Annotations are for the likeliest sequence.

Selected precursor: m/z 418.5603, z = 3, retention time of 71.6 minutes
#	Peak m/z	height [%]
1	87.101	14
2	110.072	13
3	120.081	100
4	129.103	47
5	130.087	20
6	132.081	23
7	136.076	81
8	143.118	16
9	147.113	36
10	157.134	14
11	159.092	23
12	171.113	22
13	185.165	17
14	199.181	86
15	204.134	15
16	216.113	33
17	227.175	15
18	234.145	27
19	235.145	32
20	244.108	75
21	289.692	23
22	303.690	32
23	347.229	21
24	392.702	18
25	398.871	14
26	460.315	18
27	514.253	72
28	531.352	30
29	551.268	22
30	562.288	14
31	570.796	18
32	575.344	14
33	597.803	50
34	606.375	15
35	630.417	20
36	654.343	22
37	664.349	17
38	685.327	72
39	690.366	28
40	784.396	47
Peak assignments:
m/z 110.072: immonium H
m/z 129.103: y1-H2O
m/z 130.087: y1-NH3
m/z 147.113: y1
m/z 159.092: immonium W
m/z 199.181: a2
m/z 204.134: y2
m/z 227.175: b2
m/z 392.702: y7²⁺
m/z 514.253: y9²⁺
m/z 570.796: y10²⁺
m/z 685.327: y6
m/z 784.396: y7
Rank 1: IIGWVSHEQGK
Match confidence: 99%
Formula: C57H88N16O16 | Calculated mass: 1252.6564 Da | Precursor mass error: +2.1 ppm | Intensity explained: 38% | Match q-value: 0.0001 | Source protein: DNA-directed RNA polymerase I subunit RPA135 (RPA135, P22138) | Protein positions: 592-602 | Organism: Saccharomyces cerevisiae | Measured neutral mass: 1252.659 Da | Residues the ladder does not order: G3-W4, S6-Q9
Probably co-isolated: KRPLQVALLSK, charge 3, m/z 418.28; its peaks: y2 234.145, y3 347.229, y4 460.315, y5 531.352, y6 630.417

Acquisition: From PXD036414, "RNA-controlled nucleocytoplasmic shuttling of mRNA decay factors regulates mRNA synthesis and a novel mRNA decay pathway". The sample comes from Saccharomyces cerevisiae. Recorded for this sample: treatment: anti-FLAG pull-down (bait Xrn1-FLAG); extract: SDS-PAGE in-gel tryptic digest. Cleavage enzyme: trypsin. The fragmentation method was HCD, and the measurements were made on Q Exactive.